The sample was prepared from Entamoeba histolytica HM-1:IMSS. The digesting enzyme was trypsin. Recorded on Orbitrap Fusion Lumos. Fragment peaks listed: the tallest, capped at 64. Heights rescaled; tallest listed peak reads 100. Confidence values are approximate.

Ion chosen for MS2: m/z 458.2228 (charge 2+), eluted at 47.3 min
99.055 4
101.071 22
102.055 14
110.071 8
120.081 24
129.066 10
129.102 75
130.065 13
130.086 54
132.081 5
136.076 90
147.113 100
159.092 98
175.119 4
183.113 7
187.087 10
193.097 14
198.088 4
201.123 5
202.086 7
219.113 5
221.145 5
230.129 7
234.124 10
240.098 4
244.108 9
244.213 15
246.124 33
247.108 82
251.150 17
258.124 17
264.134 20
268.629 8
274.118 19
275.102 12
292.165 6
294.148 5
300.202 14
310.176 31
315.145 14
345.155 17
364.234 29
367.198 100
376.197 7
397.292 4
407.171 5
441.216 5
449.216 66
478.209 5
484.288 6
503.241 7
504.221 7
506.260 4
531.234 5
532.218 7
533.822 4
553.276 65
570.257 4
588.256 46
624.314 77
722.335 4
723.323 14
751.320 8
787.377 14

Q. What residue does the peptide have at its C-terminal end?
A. Lysine, symbol K.

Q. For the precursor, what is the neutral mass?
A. The calculation (m/z − 1.00728) × 2 returns 914.431 Da.

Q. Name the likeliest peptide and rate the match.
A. QYAWGYK
P(correct): 0.99
Also possible: none found

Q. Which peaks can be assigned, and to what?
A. a1 101.071, y1-H2O 129.102, y1-NH3 130.086, imm(Y) 136.076, y1 147.113, imm(W) 159.092, int. AW-CO 230.129, int. WG 244.108, int. AW 258.124, a2 264.134, y4-NH3^2 268.629, b2-H2O 274.118, b2-NH3 275.102, y2-H2O 292.165, y2 310.176, int. AWG 315.145, b3-H2O 345.155, y3 367.198, int. WGY 407.171, prec-H2O^2 449.216, int. YAWG 478.209, b4-H2O 531.234, b4-NH3 532.218, y4 553.276, b5-H2O 588.256, y5 624.314, b6-H2O 751.320, y6 787.377

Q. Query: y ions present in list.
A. y1, y2, y3, y4, y5 and y6.

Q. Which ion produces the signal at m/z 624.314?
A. The peak at m/z 624.314 is y5: the last 5 residues (AWGYK), charge 1+.

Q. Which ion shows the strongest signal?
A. It is y1 at m/z 147.113: the last residue (K), charge 1+.

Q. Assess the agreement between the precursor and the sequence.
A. Expected m/z 458.2216; deviation +2.6 ppm.